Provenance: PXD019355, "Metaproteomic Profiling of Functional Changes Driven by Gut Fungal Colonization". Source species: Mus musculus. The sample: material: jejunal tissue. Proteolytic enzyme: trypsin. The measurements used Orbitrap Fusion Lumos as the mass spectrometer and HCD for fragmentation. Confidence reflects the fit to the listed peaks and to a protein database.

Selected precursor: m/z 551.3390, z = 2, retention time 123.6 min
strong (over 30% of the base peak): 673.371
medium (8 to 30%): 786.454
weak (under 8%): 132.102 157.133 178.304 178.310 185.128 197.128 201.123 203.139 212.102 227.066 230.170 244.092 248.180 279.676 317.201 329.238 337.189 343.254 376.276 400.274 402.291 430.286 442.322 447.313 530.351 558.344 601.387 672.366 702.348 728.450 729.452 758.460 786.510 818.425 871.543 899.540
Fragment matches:
mz,ion
132.102,y(1)
203.139,y(2)
317.201,b(1)
430.286,b(2)
558.344,b(3)
673.371,b(4)
786.454,b(5)
899.540,b(6)
185.128,y(2)-H2O
402.291,a(2)
530.351,a(3)
758.460,a(5)
871.543,a(6)
244.092,QD internal
230.170,cleaved tag
Proposed peptide: [+229.1629]-SLQDIIAI (very strong, 99%)
Modifications: a TMT 6/10/11-plex tag on the N-terminus; Precursor error: -0.9 ppm; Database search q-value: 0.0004; From protein: ATP synthase F(1) complex catalytic subunit beta, mitochondrial (Atp5f1b, P56480); Position in protein: 433-440; Organism: Mus musculus; Neutral mass: 1100.663 Da; Stretches of unproven order: none